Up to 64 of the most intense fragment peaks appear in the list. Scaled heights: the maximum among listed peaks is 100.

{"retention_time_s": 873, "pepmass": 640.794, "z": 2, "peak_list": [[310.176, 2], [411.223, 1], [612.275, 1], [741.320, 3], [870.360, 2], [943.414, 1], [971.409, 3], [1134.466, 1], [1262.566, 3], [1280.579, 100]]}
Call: RYEYEETYK (0.90)
Modified residues: none; Chemical formula: C58H81N13O20; Bonds covered: 5 of 8; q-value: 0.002; Observed mass: 1279.573 Da; Specificity: one end was not made by the enzyme; Order not shown by the fragments: R1-Y4
Ions assigned:
y2: 310.176
y3: 411.223
b4: 612.275
b5: 741.320
b6: 870.360
y7-H2O: 943.414
b7: 971.409
b8: 1134.466
parent: 1280.579

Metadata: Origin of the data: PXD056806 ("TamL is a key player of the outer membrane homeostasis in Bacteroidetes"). The sample was obtained from Flavobacterium johnsoniae. The sample: medium: CYE medium. The proteins were cleaved with trypsin. Instrument of acquisition: timsTOF Pro.